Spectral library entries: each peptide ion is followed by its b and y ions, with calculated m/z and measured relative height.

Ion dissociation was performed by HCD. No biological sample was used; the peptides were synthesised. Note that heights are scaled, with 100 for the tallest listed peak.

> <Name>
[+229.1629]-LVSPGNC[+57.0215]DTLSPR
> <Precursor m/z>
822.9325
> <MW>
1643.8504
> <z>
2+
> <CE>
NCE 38
175.119 = 19 "y1"
272.172 = 20 "y2"
343.254 = 100 "b1"
359.204 = 11 "y3"
442.323 = 57 "b2"
472.288 = 5 "y4"
529.355 = 51 "b3"
558.759 = 5 "y10 2+"
573.336 = 70 "y5"
683.429 = 4 "b5"
688.362 = 4 "y6"
797.472 = 10 "b6"
848.393 = 4 "y7"
1019.457 = 10 "y9"
1072.529 = 17 "b8"
1116.510 = 34 "y10"
1173.577 = 8 "b9"
1203.542 = 27 "y11"
1302.611 = 26 "y12"
END

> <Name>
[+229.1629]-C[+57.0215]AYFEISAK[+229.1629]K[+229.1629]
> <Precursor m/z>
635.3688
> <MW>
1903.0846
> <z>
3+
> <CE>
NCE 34
367.270 = 17 "y2 2+"
376.276 = 47 "y1"
390.201 = 63 "b1"
402.789 = 30 "y3 2+"
446.305 = 60 "y4 2+"
461.238 = 40 "b2"
502.847 = 100 "y5 2+"
567.368 = 23 "y6 2+"
624.301 = 48 "b3"
640.903 = 48 "y7 2+"
722.434 = 39 "y8 2+"
733.534 = 9 "y2"
757.953 = 48 "y9 2+"
764.915 = 19 "b9 2+"
771.370 = 20 "b4"
804.571 = 13 "y3"
891.603 = 26 "y4"
900.412 = 39 "b5"
1004.687 = 7 "y5"
1013.496 = 11 "b6"
1100.528 = 5 "b7"
1133.729 = 4 "y6"
END

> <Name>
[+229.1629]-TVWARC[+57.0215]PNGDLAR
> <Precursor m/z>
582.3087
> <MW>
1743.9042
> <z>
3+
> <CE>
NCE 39
175.119 = 87 "y1"
246.156 = 8 "y2"
331.218 = 24 "b1"
359.240 = 85 "y3"
371.696 = 6 "y7 2+"
422.256 = 25 "b5 2+"
430.286 = 42 "b2"
451.711 = 2 "y8 2+"
474.267 = 3 "y4"
502.271 = 9 "b6 2+"
529.762 = 2 "y9 2+"
531.289 = 11 "y5"
565.280 = 3 "y10 2+"
607.819 = 5 "b8 2+"
616.366 = 26 "b3"
636.329 = 5 "b9 2+"
645.331 = 16 "y6"
687.403 = 13 "b4"
693.843 = 100 "b10 2+"
707.854 = 7 "y12 2+"
742.384 = 40 "y7"
750.385 = 9 "b11 2+"
785.904 = 9 "b12 2+"
843.504 = 1 "b5"
902.415 = 15 "y8"
END

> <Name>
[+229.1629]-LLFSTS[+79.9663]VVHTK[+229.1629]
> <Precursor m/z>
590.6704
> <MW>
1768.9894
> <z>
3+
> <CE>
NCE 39
307.695 = 36 "y3 2+"
343.254 = 21 "b1"
357.229 = 3 "y4 2+"
376.276 = 71 "y1"
456.338 = 25 "b2"
477.323 = 100 "y2"
603.407 = 27 "b3"
614.382 = 46 "y3"
690.439 = 26 "b4"
713.451 = 15 "y4"
791.486 = 5 "b5"
END

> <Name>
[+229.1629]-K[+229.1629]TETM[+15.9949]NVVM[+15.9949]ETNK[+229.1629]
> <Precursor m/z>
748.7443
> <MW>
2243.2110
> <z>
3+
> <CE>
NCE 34
294.218 = 3 "b1 2+"
344.742 = 3 "b2 2+"
376.276 = 20 "y1"
409.263 = 9 "b3 2+"
434.226 = 5 "y5 2+"
459.787 = 8 "b4 2+"
483.760 = 5 "y6 2+"
490.319 = 25 "y2"
533.304 = 11 "b5 2+"
587.428 = 5 "b1"
590.326 = 70 "b6 2+"
591.366 = 38 "y3"
639.860 = 100 "b7 2+"
689.394 = 58 "b8 2+"
720.409 = 41 "y4"
762.912 = 11 "b9 2+"
817.518 = 5 "b3"
827.433 = 6 "b10 2+"
867.444 = 28 "y5"
966.513 = 17 "y6"
1065.601 = 5 "b5"
1179.644 = 6 "b6"
1278.713 = 3 "b7"
END

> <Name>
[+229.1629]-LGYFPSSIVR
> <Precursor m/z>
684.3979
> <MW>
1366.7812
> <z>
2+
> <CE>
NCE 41
175.119 = 100 "y1"
274.187 = 12 "y2"
343.254 = 36 "b1"
387.271 = 7 "y3"
400.276 = 39 "b2"
474.303 = 8 "y4"
561.336 = 5 "y5"
563.339 = 83 "b3"
658.388 = 35 "y6"
710.407 = 96 "b4"
805.457 = 15 "y7"
807.460 = 2 "b5"
894.492 = 13 "b6"
968.520 = 8 "y8"
981.524 = 25 "b7"
1025.542 = 39 "y9"
1094.608 = 5 "b8"
END

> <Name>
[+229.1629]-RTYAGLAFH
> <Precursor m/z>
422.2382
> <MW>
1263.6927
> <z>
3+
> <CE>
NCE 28
156.077 = 73 "y1"
193.639 = 1 "b1 2+"
303.145 = 6 "y2"
374.182 = 3 "y3"
389.724 = 7 "b5 2+"
446.266 = 35 "b6 2+"
481.785 = 100 "b7 2+"
544.288 = 5 "y5"
555.319 = 45 "b8 2+"
615.325 = 2 "y6"
778.441 = 5 "b5"
891.525 = 10 "b6"
962.562 = 31 "b7"
END

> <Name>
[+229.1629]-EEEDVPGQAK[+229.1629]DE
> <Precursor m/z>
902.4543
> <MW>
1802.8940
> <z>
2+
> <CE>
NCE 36
359.213 = 14 "b1"
487.261 = 2 "y7 2+"
488.255 = 13 "b2"
617.298 = 10 "b3"
620.345 = 9 "y3"
691.382 = 13 "y4"
732.325 = 100 "b4"
771.414 = 9 "b10 2+"
828.928 = 19 "b11 2+"
831.393 = 36 "b5"
876.462 = 7 "y6"
928.446 = 2 "b6"
973.515 = 63 "y7"
985.468 = 2 "b7"
1072.584 = 18 "y8"
1113.526 = 5 "b8"
1184.563 = 3 "b9"
1187.611 = 5 "y9"
1316.653 = 3 "y10"
1445.696 = 3 "y11"
END

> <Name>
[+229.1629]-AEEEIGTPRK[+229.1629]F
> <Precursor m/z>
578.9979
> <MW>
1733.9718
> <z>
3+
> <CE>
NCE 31
166.086 = 4 "y1"
301.207 = 10 "b1"
388.753 = 13 "y4 2+"
430.250 = 14 "b2"
439.276 = 3 "y5 2+"
467.787 = 5 "y6 2+"
523.344 = 14 "y2"
524.329 = 67 "y7 2+"
559.292 = 30 "b3"
588.851 = 17 "y8 2+"
606.825 = 5 "b9 2+"
653.372 = 11 "y9 2+"
688.335 = 100 "b4"
717.893 = 16 "y10 2+"
776.498 = 6 "y4"
801.419 = 23 "b5"
858.441 = 30 "b6"
934.567 = 6 "y6"
959.488 = 13 "b7"
END

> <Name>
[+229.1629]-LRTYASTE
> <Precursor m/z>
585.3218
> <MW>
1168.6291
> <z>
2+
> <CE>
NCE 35
148.060 = 88 "y1"
249.108 = 84 "y2"
336.140 = 14 "y3"
343.254 = 8 "b1"
382.237 = 23 "b4 2+"
417.755 = 34 "b5 2+"
461.271 = 66 "b6 2+"
499.355 = 8 "b2"
511.795 = 100 "b7 2+"
763.466 = 11 "b4"
827.389 = 11 "y7"
834.503 = 33 "b5"
921.536 = 25 "b6"
END

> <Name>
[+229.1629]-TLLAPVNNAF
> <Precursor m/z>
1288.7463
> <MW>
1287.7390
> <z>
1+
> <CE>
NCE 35
331.218 = 45 "b1"
444.302 = 89 "b2"
557.386 = 100 "b3"
628.423 = 58 "b4"
661.330 = 2 "y6"
725.476 = 4 "b5"
824.544 = 3 "b6"
938.587 = 2 "b7"
1052.630 = 1 "b8"
END

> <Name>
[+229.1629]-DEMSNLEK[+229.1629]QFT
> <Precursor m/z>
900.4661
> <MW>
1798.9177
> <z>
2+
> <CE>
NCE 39
120.066 = 3 "y1"
345.197 = 100 "b1"
474.240 = 80 "b2"
605.280 = 27 "b3"
692.312 = 21 "b4"
703.374 = 16 "b8 2+"
752.450 = 17 "y4"
767.403 = 13 "b9 2+"
806.355 = 45 "b5"
840.937 = 4 "b10 2+"
881.493 = 7 "y5"
919.439 = 18 "b6"
994.577 = 4 "y6"
1048.482 = 20 "b7"
1108.620 = 2 "y7"
1195.652 = 4 "y8"
1326.693 = 2 "y9"
1455.735 = 1 "y10"
END

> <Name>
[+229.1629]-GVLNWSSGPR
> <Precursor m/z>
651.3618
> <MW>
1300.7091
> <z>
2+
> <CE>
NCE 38
175.119 = 19 "y1"
272.172 = 15 "y2"
287.192 = 47 "b1"
329.193 = 17 "y3"
386.260 = 70 "b2"
416.225 = 17 "y4"
499.344 = 45 "b3"
503.257 = 15 "y5"
613.387 = 100 "b4"
689.337 = 15 "y6"
799.466 = 30 "b5"
803.379 = 24 "y7"
886.498 = 26 "b6"
916.464 = 29 "y8"
973.530 = 17 "b7"
1015.532 = 10 "y9"
1030.552 = 16 "b8"
END

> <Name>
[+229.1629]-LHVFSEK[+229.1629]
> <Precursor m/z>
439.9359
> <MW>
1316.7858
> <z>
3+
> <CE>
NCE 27
240.660 = 31 "b2 2+"
290.194 = 42 "b3 2+"
296.679 = 2 "y3 2+"
343.254 = 8 "b1"
363.729 = 14 "b4 2+"
370.213 = 7 "y4 2+"
376.276 = 22 "y1"
407.245 = 8 "b5 2+"
471.766 = 2 "b6 2+"
480.313 = 100 "b2"
505.318 = 24 "y2"
579.382 = 31 "b3"
592.350 = 82 "y3"
726.450 = 2 "b4"
739.419 = 38 "y4"
838.487 = 1 "y5"
END